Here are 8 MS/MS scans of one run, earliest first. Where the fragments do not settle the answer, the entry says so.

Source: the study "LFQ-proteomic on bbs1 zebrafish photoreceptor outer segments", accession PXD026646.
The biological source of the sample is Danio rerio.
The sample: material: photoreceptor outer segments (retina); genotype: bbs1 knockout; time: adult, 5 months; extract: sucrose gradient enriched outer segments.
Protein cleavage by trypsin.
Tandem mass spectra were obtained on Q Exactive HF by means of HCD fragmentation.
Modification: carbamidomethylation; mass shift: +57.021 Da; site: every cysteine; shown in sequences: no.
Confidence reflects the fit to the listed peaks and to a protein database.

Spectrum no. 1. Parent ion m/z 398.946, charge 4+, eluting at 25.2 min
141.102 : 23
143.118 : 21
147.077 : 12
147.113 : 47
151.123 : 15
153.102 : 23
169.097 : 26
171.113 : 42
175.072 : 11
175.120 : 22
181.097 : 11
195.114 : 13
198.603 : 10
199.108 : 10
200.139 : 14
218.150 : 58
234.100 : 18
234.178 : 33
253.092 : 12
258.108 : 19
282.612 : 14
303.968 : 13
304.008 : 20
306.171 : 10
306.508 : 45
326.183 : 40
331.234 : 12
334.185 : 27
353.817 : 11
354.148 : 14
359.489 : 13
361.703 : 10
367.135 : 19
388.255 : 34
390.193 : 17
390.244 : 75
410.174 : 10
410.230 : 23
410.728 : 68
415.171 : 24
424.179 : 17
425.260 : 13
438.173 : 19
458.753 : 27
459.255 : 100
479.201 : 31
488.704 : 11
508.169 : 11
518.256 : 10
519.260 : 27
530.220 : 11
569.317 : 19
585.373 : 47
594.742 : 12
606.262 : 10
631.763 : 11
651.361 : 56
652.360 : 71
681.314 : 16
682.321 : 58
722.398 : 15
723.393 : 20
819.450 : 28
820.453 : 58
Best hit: GGHDAGS[Dehydrated]QHQFTGIAK
Confidence: moderate
Other possibilities: GGHDAGSQHQFT[Dehydrated]GIAK, very low
These differ only in where the modification sits.
Precursor neutral mass: 1591.755 Da
Ion assignments, assuming the first:
141.102 : 23 [n/a]
143.118 : 21 [n/a]
147.077 : 12 [n/a]
147.113 : 47 [y1]
151.123 : 15 [n/a]
153.102 : 23 [n/a]
169.097 : 26 [n/a]
171.113 : 42 [n/a]
175.072 : 11 [n/a]
175.120 : 22 [n/a]
181.097 : 11 [n/a]
195.114 : 13 [n/a]
198.603 : 10 [n/a]
199.108 : 10 [n/a]
200.139 : 14 [y2-H2O]
218.150 : 58 [y2]
234.100 : 18 [b3-H2O]
234.178 : 33 [n/a]
253.092 : 12 [n/a]
258.108 : 19 [n/a]
282.612 : 14 [b7^2+]
303.968 : 13 [n/a]
304.008 : 20 [n/a]
306.171 : 10 [n/a]
306.508 : 45 [n/a]
326.183 : 40 [n/a]
331.234 : 12 [y3]
334.185 : 27 [n/a]
353.817 : 11 [n/a]
354.148 : 14 [n/a]
359.489 : 13 [n/a]
361.703 : 10 [n/a]
367.135 : 19 [b4]
388.255 : 34 [y4]
390.193 : 17 [n/a]
390.244 : 75 [n/a]
410.174 : 10 [n/a]
410.230 : 23 [n/a]
410.728 : 68 [n/a]
415.171 : 24 [b9^2+]
424.179 : 17 [n/a]
425.260 : 13 [n/a]
438.173 : 19 [b5]
458.753 : 27 [n/a]
459.255 : 100 [n/a]
479.201 : 31 [b10^2+]
488.704 : 11 [n/a]
508.169 : 11 [n/a]
518.256 : 10 [n/a]
519.260 : 27 [n/a]
530.220 : 11 [n/a]
569.317 : 19 [n/a]
585.373 : 47 [n/a]
594.742 : 12 [b12-NH3^2+]
606.262 : 10 [n/a]
631.763 : 11 [b13^2+]
651.361 : 56 [n/a]
652.360 : 71 [n/a]
681.314 : 16 [n/a]
682.321 : 58 [n/a]
722.398 : 15 [n/a]
723.393 : 20 [n/a]
819.450 : 28 [n/a]
820.453 : 58 [n/a]

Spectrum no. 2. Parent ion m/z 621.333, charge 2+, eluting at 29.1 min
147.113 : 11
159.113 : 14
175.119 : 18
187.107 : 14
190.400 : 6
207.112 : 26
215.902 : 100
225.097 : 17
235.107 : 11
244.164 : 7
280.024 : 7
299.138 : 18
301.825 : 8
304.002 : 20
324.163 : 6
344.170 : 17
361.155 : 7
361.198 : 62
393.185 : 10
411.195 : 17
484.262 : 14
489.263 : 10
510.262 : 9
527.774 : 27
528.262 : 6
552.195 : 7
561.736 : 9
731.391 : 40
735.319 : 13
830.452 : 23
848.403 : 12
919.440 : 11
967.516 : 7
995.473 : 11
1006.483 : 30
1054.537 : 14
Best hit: SVSHVIEEGGVK selected as M+1
Confidence: very high
Modified residues: none
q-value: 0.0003
Precursor neutral mass: 1240.651 Da (M+1 peak)
Ion assignments:
147.113 : 11 [y1]
159.113 : 14 [a2]
175.119 : 18 [n/a]
187.107 : 14 [b2]
190.400 : 6 [n/a]
207.112 : 26 [n/a]
215.902 : 100 [n/a]
225.097 : 17 [n/a]
235.107 : 11 [n/a]
244.164 : 7 [n/a]
280.024 : 7 [n/a]
299.138 : 18 [n/a]
301.825 : 8 [n/a]
304.002 : 20 [n/a]
324.163 : 6 [internal VSH]
344.170 : 17 [n/a]
361.155 : 7 [n/a]
361.198 : 62 [n/a]
393.185 : 10 [b4-H2O]
411.195 : 17 [b4]
484.262 : 14 [y9^2+]
489.263 : 10 [y5]
510.262 : 9 [b5]
527.774 : 27 [y10^2+]
528.262 : 6 [n/a]
552.195 : 7 [n/a]
561.736 : 9 [n/a]
731.391 : 40 [y7]
735.319 : 13 [n/a]
830.452 : 23 [y8]
848.403 : 12 [n/a]
919.440 : 11 [n/a]
967.516 : 7 [y9]
995.473 : 11 [b10]
1006.483 : 30 [n/a]
1054.537 : 14 [y10]

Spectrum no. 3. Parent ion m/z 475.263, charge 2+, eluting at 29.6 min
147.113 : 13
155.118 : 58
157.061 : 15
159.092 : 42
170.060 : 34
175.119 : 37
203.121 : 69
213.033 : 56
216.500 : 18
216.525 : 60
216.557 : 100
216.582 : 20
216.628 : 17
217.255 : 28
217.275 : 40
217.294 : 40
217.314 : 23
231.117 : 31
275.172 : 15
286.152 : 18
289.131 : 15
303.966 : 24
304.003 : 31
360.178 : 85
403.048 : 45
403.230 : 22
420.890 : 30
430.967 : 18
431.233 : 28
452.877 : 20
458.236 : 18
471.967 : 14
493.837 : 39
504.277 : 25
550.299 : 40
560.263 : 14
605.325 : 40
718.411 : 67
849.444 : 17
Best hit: VMLTTAGGAK selected as M+1
Confidence: very high
Modified residues: none
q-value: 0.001
Precursor neutral mass: 948.511 Da (M+1 peak)
Ion assignments:
147.113 : 13 [y1]
155.118 : 58 [n/a]
157.061 : 15 [n/a]
159.092 : 42 [n/a]
170.060 : 34 [n/a]
175.119 : 37 [n/a]
203.121 : 69 [a2]
213.033 : 56 [n/a]
216.500 : 18 [n/a]
216.525 : 60 [n/a]
216.557 : 100 [n/a]
216.582 : 20 [n/a]
216.628 : 17 [n/a]
217.255 : 28 [n/a]
217.275 : 40 [n/a]
217.294 : 40 [n/a]
217.314 : 23 [n/a]
231.117 : 31 [b2]
275.172 : 15 [y3]
286.152 : 18 [n/a]
289.131 : 15 [n/a]
303.966 : 24 [n/a]
304.003 : 31 [n/a]
360.178 : 85 [n/a]
403.048 : 45 [n/a]
403.230 : 22 [y5]
420.890 : 30 [n/a]
430.967 : 18 [n/a]
431.233 : 28 [n/a]
452.877 : 20 [n/a]
458.236 : 18 [n/a]
471.967 : 14 [n/a]
493.837 : 39 [n/a]
504.277 : 25 [y6]
550.299 : 40 [n/a]
560.263 : 14 [n/a]
605.325 : 40 [y7]
718.411 : 67 [y8]
849.444 : 17 [y9]

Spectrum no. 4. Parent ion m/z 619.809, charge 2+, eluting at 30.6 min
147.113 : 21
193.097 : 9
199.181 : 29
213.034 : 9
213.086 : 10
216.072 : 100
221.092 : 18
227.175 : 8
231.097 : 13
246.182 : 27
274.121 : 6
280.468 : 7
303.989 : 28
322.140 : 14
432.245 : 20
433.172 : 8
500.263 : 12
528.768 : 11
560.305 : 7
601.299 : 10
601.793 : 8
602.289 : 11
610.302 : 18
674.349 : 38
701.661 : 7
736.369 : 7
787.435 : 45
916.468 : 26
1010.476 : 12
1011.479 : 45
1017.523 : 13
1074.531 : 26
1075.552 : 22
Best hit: YGTELNQGEVK selected as M+1
Confidence: very high
Modified residues: none
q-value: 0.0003
Precursor neutral mass: 1237.603 Da (M+1 peak)
Ion assignments:
147.113 : 21 [y1]
193.097 : 9 [a2]
199.181 : 29 [n/a]
213.034 : 9 [n/a]
213.086 : 10 [internal TE-H2O]
216.072 : 100 [n/a]
221.092 : 18 [b2]
227.175 : 8 [n/a]
231.097 : 13 [internal TE]
246.182 : 27 [y2]
274.121 : 6 [n/a]
280.468 : 7 [n/a]
303.989 : 28 [n/a]
322.140 : 14 [b3]
432.245 : 20 [y4]
433.172 : 8 [b4-H2O]
500.263 : 12 [y9-H2O^2+]
528.768 : 11 [y10-H2O^2+]
560.305 : 7 [y5]
601.299 : 10 [n/a]
601.793 : 8 [n/a]
602.289 : 11 [n/a]
610.302 : 18 [precursor-H2O^2+]
674.349 : 38 [y6]
701.661 : 7 [n/a]
736.369 : 7 [n/a]
787.435 : 45 [y7]
916.468 : 26 [y8]
1010.476 : 12 [n/a]
1011.479 : 45 [n/a]
1017.523 : 13 [y9]
1074.531 : 26 [n/a]
1075.552 : 22 [n/a]

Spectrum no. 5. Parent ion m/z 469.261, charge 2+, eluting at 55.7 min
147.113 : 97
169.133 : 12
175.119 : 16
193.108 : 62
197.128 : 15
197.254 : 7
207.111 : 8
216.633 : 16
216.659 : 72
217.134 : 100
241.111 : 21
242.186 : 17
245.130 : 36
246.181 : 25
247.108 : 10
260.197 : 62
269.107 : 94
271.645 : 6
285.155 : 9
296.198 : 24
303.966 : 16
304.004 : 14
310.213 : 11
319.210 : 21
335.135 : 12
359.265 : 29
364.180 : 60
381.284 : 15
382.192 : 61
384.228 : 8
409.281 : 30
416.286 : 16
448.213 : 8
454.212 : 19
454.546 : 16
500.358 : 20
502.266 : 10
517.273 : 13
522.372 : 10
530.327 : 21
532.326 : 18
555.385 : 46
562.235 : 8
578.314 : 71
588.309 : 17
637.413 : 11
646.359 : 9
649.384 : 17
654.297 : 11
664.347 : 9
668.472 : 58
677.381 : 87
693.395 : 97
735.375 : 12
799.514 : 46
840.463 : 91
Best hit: PFYNGLVK
Confidence: very high
Modified residues: none
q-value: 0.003
Precursor neutral mass: 936.507 Da
Ion assignments:
147.113 : 97 [y1]
169.133 : 12 [n/a]
175.119 : 16 [n/a]
193.108 : 62 [n/a]
197.128 : 15 [n/a]
197.254 : 7 [n/a]
207.111 : 8 [n/a]
216.633 : 16 [n/a]
216.659 : 72 [n/a]
217.134 : 100 [a2]
241.111 : 21 [n/a]
242.186 : 17 [n/a]
245.130 : 36 [b2]
246.181 : 25 [y2]
247.108 : 10 [n/a]
260.197 : 62 [n/a]
269.107 : 94 [n/a]
271.645 : 6 [n/a]
285.155 : 9 [internal NGL]
296.198 : 24 [n/a]
303.966 : 16 [n/a]
304.004 : 14 [n/a]
310.213 : 11 [n/a]
319.210 : 21 [n/a]
335.135 : 12 [internal YNG]
359.265 : 29 [y3]
364.180 : 60 [n/a]
381.284 : 15 [n/a]
382.192 : 61 [n/a]
384.228 : 8 [n/a]
409.281 : 30 [n/a]
416.286 : 16 [y4]
448.213 : 8 [n/a]
454.212 : 19 [n/a]
454.546 : 16 [n/a]
500.358 : 20 [n/a]
502.266 : 10 [n/a]
517.273 : 13 [n/a]
522.372 : 10 [n/a]
530.327 : 21 [y5]
532.326 : 18 [n/a]
555.385 : 46 [n/a]
562.235 : 8 [b5-NH3]
578.314 : 71 [n/a]
588.309 : 17 [n/a]
637.413 : 11 [n/a]
646.359 : 9 [n/a]
649.384 : 17 [n/a]
654.297 : 11 [n/a]
664.347 : 9 [n/a]
668.472 : 58 [n/a]
677.381 : 87 [n/a]
693.395 : 97 [y6]
735.375 : 12 [n/a]
799.514 : 46 [n/a]
840.463 : 91 [y7]

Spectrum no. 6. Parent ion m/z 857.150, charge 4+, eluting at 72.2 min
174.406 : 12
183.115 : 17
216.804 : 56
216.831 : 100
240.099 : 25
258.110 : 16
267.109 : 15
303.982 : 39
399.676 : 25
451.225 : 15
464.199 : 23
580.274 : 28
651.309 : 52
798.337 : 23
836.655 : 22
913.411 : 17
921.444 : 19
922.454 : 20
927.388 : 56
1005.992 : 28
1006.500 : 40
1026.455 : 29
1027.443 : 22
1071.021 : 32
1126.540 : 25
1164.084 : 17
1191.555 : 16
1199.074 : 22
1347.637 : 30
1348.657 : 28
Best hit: HELAEAM[Oxidation]EVEQEGLVEHQPLEQDDLNFEK selected as M+3
Confidence: high
Modified residues: oxidation on M7
Precursor neutral mass: 3424.571 Da (M+3 peak)
Ion assignments:
174.406 : 12 [n/a]
183.115 : 17 [n/a]
216.804 : 56 [n/a]
216.831 : 100 [n/a]
240.099 : 25 [n/a]
258.110 : 16 [n/a]
267.109 : 15 [b2]
303.982 : 39 [n/a]
399.676 : 25 [b7^2+]
451.225 : 15 [b4]
464.199 : 23 [b8^2+]
580.274 : 28 [b5]
651.309 : 52 [b6]
798.337 : 23 [b7]
836.655 : 22 [n/a]
913.411 : 17 [n/a]
921.444 : 19 [n/a]
922.454 : 20 [n/a]
927.388 : 56 [b8]
1005.992 : 28 [y17^2+]
1006.500 : 40 [y17^2+ M+1]
1026.455 : 29 [b9]
1027.443 : 22 [n/a]
1071.021 : 32 [n/a]
1126.540 : 25 [n/a]
1164.084 : 17 [n/a]
1191.555 : 16 [n/a]
1199.074 : 22 [y20^2+]
1347.637 : 30 [y11]
1348.657 : 28 [n/a]

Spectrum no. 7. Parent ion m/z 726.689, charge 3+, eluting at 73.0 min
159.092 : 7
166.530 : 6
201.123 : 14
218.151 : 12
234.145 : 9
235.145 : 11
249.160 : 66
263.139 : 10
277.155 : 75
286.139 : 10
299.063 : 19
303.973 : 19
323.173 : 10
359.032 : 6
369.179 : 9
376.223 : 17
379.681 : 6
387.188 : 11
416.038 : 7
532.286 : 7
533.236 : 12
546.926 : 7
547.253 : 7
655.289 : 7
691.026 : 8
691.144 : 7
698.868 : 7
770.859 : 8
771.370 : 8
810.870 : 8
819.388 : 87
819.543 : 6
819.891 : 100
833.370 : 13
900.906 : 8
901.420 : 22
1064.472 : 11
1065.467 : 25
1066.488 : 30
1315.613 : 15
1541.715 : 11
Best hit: LYVYPPQPHTFGDEWQAK selected as M+2
Confidence: high
Modified residues: none
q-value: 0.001
Precursor neutral mass: 2177.045 Da (M+2 peak)
Ion assignments:
159.092 : 7 [imm. W]
166.530 : 6 [n/a]
201.123 : 14 [y2-NH3]
218.151 : 12 [y2]
234.145 : 9 [n/a]
235.145 : 11 [internal YV-CO]
249.160 : 66 [a2]
263.139 : 10 [internal YV]
277.155 : 75 [b2]
286.139 : 10 [n/a]
299.063 : 19 [n/a]
303.973 : 19 [n/a]
323.173 : 10 [internal PPQ]
359.032 : 6 [n/a]
369.179 : 9 [n/a]
376.223 : 17 [b3]
379.681 : 6 [y6-H2O^2+]
387.188 : 11 [n/a]
416.038 : 7 [n/a]
532.286 : 7 [y4]
533.236 : 12 [n/a]
546.926 : 7 [n/a]
547.253 : 7 [n/a]
655.289 : 7 [n/a]
691.026 : 8 [n/a]
691.144 : 7 [n/a]
698.868 : 7 [n/a]
770.859 : 8 [y13^2+]
771.370 : 8 [n/a]
810.870 : 8 [y14-NH3^2+]
819.388 : 87 [y14^2+]
819.543 : 6 [n/a]
819.891 : 100 [y14^2+ M+1]
833.370 : 13 [y7]
900.906 : 8 [y15^2+]
901.420 : 22 [n/a]
1064.472 : 11 [y9-NH3]
1065.467 : 25 [y9-NH3 M+1]
1066.488 : 30 [n/a]
1315.613 : 15 [y11]
1541.715 : 11 [n/a]

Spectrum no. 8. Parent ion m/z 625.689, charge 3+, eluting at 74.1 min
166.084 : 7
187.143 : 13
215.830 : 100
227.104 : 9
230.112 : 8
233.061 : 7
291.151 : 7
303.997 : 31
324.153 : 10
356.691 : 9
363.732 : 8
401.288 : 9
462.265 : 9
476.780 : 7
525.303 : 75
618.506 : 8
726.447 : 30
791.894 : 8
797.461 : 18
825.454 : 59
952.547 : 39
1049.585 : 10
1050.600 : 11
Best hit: VSRPQGSLPPEPIDIIR selected as M+1
Confidence: high
Modified residues: none
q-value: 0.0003
Precursor neutral mass: 1874.045 Da (M+1 peak)
Ion assignments:
166.084 : 7 [n/a]
187.143 : 13 [n/a]
215.830 : 100 [n/a]
227.104 : 9 [internal PE]
230.112 : 8 [n/a]
233.061 : 7 [n/a]
291.151 : 7 [n/a]
303.997 : 31 [n/a]
324.153 : 10 [internal PPE]
356.691 : 9 [b7^2+]
363.732 : 8 [y6^2+]
401.288 : 9 [y3]
462.265 : 9 [n/a]
476.780 : 7 [y8^2+]
525.303 : 75 [y9^2+]
618.506 : 8 [n/a]
726.447 : 30 [y6]
791.894 : 8 [n/a]
797.461 : 18 [a8]
825.454 : 59 [b8]
952.547 : 39 [y8]
1049.585 : 10 [y9]
1050.600 : 11 [n/a]